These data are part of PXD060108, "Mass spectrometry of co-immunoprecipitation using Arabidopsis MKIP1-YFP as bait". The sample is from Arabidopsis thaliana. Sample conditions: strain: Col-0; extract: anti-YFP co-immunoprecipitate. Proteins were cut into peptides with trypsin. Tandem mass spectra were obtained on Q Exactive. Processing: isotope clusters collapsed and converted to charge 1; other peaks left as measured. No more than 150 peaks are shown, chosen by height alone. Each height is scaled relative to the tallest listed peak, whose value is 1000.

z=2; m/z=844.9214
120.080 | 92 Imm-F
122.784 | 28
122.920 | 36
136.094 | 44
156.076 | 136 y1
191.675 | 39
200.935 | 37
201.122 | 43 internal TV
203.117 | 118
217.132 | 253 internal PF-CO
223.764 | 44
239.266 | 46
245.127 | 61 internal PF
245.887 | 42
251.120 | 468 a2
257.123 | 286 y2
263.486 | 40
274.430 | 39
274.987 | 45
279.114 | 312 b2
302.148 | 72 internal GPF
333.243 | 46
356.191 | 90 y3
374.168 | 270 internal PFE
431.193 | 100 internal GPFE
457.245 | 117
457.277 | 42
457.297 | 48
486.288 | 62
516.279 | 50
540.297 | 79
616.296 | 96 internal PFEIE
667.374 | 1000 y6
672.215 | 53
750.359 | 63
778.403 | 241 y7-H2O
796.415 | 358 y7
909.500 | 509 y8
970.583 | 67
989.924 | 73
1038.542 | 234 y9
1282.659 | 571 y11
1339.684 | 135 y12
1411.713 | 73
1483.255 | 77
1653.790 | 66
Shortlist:
1) FMAGPFEIEPITVTH	high, 99%
Error: +0.2 ppm | Intensity explained: 78% | Bonds covered: 10 of 14 | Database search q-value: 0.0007 | Observed mass: 1687.828 Da | Peptide ends: one end was not made by the enzyme